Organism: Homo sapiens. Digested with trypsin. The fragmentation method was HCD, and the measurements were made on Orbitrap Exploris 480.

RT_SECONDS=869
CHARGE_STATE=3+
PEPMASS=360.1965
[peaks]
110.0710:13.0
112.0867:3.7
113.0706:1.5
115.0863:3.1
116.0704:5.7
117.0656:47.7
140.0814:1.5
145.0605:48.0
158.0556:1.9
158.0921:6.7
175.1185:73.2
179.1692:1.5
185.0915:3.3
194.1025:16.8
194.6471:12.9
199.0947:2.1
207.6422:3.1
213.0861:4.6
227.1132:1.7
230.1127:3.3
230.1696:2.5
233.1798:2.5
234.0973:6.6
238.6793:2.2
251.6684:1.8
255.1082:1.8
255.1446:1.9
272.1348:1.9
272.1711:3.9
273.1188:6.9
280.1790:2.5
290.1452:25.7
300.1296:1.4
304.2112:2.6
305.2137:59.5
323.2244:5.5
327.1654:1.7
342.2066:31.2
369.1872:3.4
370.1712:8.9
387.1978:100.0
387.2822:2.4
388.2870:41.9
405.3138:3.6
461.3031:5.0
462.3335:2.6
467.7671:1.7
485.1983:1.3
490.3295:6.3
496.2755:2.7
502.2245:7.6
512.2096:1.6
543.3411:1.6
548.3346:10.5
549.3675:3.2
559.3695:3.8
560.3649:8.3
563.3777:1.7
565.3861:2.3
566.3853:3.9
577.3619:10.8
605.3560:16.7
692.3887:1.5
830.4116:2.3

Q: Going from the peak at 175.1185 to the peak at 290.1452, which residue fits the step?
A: Spacing 115.0267 -> aspartate (D), residue mass 115.0269.

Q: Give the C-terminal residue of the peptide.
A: Arginine, R.

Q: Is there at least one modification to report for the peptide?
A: Yes, this peptide carries a TMTpro tag on K3.

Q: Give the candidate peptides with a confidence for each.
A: SGK(+304.21)DPDR, very high

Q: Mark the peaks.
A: imm(R-17) = 112.0867, a(2) = 117.0656, b(2) = 145.0605, y(1)-17 = 158.0921, y(1) = 175.1185, internal DP-28 = 185.0915, y(3)^2 = 194.1025, internal DP = 213.0861, y(2)-18 = 272.1348, y(2)-17 = 273.1188, b(3)-18^2 = 280.1790, y(2) = 290.1452, cleaved tag = 305.2137, y(3)-18 = 369.1872, y(3)-17 = 370.1712, y(3) = 387.1978, internal GK(+304.21)-28 = 462.3335, y(5)^2 = 467.7671, y(4)-17 = 485.1983, internal GK(+304.21) = 490.3295, y(6)^2 = 496.2755, y(4) = 502.2245, internal K(+304.21)D = 548.3346, a(3) = 549.3675, b(3) = 577.3619, internal GK(+304.21)D = 605.3560, b(4) = 692.3887

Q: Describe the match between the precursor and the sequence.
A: Theory gives m/z 360.1986; the error is then -5.8 ppm.

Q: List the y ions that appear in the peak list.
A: y1, y2, y3, y4, y5 and y6.

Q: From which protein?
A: Serum amyloid A-4 protein (SAA4, P35542), residues 114 to 120.

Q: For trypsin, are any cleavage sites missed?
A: The sequence shows 1: after K3.